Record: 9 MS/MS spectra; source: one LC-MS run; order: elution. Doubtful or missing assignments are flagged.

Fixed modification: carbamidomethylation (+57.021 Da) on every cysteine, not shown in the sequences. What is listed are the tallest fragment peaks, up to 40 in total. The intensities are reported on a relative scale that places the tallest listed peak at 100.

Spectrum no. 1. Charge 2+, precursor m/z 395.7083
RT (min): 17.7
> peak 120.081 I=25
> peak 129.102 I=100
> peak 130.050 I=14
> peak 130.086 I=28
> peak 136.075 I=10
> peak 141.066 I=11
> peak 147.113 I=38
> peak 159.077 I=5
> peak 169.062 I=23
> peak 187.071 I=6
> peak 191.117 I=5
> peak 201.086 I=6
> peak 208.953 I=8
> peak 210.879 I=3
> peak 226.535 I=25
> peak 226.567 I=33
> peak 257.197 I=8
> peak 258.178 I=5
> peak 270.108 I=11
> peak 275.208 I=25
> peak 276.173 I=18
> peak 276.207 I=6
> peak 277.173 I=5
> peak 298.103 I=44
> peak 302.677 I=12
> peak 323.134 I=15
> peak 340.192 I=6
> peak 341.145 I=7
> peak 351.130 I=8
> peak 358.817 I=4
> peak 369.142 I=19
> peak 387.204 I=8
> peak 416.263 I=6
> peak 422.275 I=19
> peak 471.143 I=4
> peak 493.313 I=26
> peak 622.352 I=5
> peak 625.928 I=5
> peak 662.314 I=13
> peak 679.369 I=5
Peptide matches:
  (pyro)-QGEAFKK, probability 99%
Monoisotopic mass: 789.4021 Da
Peak annotations:
147.113	y(1)
275.208	y(2)
422.275	y(3)
493.313	y(4)
622.352	y(5)
679.369	y(6)
340.192	y(6)++
169.062	b(2)
298.103	b(3)
369.142	b(4)
129.102	y(1)-H2O
130.086	y(1)-NH3
257.197	y(2)-H2O
258.178	y(2)-NH3
302.677	y(5)-H2O++
351.130	b(4)-H2O
141.066	a(2)
270.108	a(3)
341.145	a(4)
159.077	int(GE-CO)
187.071	int(GE)
201.086	int(EA)
276.173	int(FK)
120.081	imm(F)

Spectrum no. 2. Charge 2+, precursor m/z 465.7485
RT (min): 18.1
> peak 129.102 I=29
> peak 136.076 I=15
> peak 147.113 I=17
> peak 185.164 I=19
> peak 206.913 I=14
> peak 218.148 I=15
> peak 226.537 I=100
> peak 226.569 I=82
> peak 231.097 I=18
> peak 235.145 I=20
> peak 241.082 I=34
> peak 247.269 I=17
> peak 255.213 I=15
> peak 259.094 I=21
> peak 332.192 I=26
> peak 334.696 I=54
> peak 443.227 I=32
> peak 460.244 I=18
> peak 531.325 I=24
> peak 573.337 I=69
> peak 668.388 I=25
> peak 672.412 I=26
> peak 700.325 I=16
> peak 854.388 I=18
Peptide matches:
  EEVIQNAK, probability 99%
Monoisotopic mass: 929.4818 Da
Peak annotations:
147.113	y(1)
218.148	y(2)
332.192	y(3)
460.244	y(4)
573.337	y(5)
672.412	y(6)
259.094	b(2)
129.102	y(1)-H2O
443.227	y(4)-NH3
241.082	b(2)-H2O
231.097	a(2)

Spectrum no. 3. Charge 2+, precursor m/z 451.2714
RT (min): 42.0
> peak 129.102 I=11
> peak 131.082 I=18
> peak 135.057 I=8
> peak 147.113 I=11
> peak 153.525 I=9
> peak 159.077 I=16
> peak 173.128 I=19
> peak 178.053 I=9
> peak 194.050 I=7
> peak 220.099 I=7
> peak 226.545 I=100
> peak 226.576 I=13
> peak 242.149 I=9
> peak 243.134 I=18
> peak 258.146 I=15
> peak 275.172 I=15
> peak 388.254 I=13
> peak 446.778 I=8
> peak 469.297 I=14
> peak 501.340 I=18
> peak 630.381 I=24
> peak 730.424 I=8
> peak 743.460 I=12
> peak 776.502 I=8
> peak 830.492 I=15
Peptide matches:
  ASIEILQK, probability 99%
Monoisotopic mass: 900.5280 Da
Peak annotations:
147.113	y(1)
275.172	y(2)
388.254	y(3)
501.340	y(4)
630.381	y(5)
743.460	y(6)
830.492	y(7)
159.077	b(2)
129.102	y(1)-H2O
258.146	y(2)-NH3
131.082	a(2)

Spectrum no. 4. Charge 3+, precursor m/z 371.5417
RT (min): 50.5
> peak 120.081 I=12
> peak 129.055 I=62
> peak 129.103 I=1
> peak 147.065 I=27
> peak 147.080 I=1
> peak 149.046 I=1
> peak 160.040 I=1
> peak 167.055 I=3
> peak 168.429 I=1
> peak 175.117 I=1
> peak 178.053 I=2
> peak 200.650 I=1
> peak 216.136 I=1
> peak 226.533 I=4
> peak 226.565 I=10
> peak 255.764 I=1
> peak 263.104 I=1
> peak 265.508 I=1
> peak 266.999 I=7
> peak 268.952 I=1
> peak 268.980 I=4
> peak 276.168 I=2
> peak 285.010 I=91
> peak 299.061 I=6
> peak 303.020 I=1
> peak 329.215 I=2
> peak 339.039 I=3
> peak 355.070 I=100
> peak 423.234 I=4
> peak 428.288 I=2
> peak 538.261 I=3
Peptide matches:
  SKIVFDFTR, probability 90%
Monoisotopic mass: 1111.6026 Da
Peak annotations:
175.117	y(1)
276.168	y(2)
423.234	y(3)
538.261	y(4)
216.136	b(2)
329.215	b(3)
428.288	b(4)
120.081	imm(F)

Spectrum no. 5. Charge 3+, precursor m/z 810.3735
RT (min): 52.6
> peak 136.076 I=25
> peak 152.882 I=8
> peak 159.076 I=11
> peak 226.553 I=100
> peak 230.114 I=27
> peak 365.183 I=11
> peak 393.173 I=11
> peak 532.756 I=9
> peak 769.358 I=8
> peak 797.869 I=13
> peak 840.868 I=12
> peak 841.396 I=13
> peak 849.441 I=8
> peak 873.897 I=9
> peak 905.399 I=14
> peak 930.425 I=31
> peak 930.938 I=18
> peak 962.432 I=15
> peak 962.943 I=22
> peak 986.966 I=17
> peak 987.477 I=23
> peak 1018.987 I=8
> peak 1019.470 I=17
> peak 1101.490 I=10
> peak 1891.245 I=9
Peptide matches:
  TGAYLNESGCGNVIASERPM(ox)MR, probability 45%
  TGAYLNESGCGNVIASERPMM(ox)R, probability 45%
Peak annotations (top candidate):
840.868	y(15)++
905.399	y(16)++
962.432	y(17)++
1018.987	y(18)++
159.076	b(2)
230.114	b(3)
393.173	b(4)
930.425	y(17)-CH4SO++
986.966	y(18)-CH4SO++
365.183	a(4)
136.076	imm(Y)

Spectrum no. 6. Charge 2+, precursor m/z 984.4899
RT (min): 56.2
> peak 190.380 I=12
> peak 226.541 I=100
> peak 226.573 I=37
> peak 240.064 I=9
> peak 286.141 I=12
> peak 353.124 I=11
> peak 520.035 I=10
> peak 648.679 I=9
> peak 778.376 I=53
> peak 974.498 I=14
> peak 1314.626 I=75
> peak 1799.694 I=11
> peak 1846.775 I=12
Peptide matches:
  IGDAPTVPENPVPYDGAQK, probability 60%
  other, probability 40%
Peak annotations:
778.376	y(7)
974.498	y(9)
1314.626	y(12)
286.141	b(3)

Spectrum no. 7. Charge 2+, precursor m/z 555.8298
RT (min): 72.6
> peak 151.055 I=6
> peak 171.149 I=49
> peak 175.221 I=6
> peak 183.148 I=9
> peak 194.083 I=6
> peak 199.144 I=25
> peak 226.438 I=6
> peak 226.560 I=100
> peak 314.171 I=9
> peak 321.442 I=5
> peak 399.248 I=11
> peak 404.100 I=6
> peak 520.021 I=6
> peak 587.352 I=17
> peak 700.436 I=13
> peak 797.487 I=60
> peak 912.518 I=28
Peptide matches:
  VVDPLVELAR, probability 90%
Monoisotopic mass: 1109.6445 Da
Peak annotations:
587.352	y(5)
700.436	y(6)
797.487	y(7)
399.248	y(7)++
912.518	y(8)
199.144	b(2)
314.171	b(3)
171.149	a(2)

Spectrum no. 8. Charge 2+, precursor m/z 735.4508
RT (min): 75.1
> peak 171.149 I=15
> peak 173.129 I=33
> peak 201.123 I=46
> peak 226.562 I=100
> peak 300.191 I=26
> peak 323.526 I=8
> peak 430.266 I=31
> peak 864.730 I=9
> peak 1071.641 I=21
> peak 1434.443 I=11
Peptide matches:
  TVVVSQIVTLPSVK, probability 90%
Monoisotopic mass: 1468.8865 Da
Peak annotations:
430.266	y(4)
1071.641	y(10)
201.123	b(2)
300.191	b(3)
173.129	a(2)

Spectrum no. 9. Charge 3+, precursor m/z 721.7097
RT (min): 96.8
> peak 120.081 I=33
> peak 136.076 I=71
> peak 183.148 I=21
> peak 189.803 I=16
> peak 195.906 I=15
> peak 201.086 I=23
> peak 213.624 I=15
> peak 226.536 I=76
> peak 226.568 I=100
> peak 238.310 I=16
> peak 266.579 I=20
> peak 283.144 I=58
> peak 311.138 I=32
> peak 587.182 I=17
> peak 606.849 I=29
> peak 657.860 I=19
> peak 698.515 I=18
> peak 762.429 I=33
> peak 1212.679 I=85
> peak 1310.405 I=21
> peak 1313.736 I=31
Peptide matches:
  YFAEEPITPEELWAALRK, probability 60%
  other, probability 40%
Peak annotations:
1212.679	y(10)
606.849	y(10)++
1313.736	y(11)
762.429	y(13)++
311.138	b(2)
283.144	a(2)
201.086	int(AE)
120.081	imm(F)
136.076	imm(Y)

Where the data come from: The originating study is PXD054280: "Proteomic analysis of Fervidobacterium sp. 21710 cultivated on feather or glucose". The study asks which enzymes the thermophilic anaerobic bacterium Fervidobacterium sp. 21710 uses to degrade chicken feather keratin. Cells were grown with feather or glucose as sole carbon source, and both the cellular proteome and the exoproteome were analysed by label-free shotgun proteomics and compared between feather and glucose cultures. Sample details: organism: Fervidobacterium sp; strain: DSM 21710; genome: CP126500. Peptides were generated by digestion with trypsin. Mass spectrometer: Orbitrap Exploris 480.